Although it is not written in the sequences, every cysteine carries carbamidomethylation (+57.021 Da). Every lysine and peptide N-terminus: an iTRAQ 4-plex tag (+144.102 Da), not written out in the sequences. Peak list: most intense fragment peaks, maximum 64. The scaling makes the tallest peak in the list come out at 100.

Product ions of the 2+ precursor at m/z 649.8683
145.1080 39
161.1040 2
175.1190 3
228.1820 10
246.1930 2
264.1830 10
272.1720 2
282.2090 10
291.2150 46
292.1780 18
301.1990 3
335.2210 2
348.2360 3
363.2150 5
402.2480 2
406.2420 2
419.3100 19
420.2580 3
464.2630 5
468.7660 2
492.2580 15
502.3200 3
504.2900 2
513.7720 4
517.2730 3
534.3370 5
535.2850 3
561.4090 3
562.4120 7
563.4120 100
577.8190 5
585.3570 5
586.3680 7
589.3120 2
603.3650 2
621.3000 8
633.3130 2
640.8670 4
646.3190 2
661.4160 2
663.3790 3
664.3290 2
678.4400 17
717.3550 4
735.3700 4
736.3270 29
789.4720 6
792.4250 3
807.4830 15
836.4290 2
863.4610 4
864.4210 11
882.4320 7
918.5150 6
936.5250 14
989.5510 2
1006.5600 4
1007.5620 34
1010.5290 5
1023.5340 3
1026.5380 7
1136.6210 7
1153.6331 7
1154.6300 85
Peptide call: FAEEDKK
Est. probability: 99%
Modified residues: only the fixed ones | Formula: C50[13C]9H95N12[15N]3O17 | Precursor error: -1.8 ppm | From protein: Endoplasmic reticulum chaperone BiP (Hspa5, P20029) | Order not shown by the fragments: none
Explained peaks: 145.1080 [cleaved tag]; 264.1830 [a1]; 291.2150 [y1]; 292.1780 [b1]; 335.2210 [a2]; 363.2150 [b2]; 464.2630 [a3]; 468.7660 [y5++]; 492.2580 [b3]; 504.2900 [y6++]; 517.2730 [internal-EDK]; 563.4120 [y2]; 621.3000 [b4]; 640.8670 [precursor-H2O++]; 646.3190 [internal-EEDK]; 661.4160 [y3-NH3]; 678.4400 [y3]; 736.3270 [b5]; 789.4720 [y4-H2O]; 807.4830 [y4]; 918.5150 [y5-H2O]; 936.5250 [y5]; 989.5510 [y6-H2O]; 1007.5620 [y6]

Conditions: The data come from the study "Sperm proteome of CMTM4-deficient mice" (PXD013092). Organism of origin: Mus musculus. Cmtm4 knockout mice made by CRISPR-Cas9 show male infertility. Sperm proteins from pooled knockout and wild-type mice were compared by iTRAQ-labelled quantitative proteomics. Recorded for this sample: material: sperm; itraq mix: Cmtm4 knockout and wild type. Proteins were cut into peptides with trypsin. MS instrument: Q Exactive.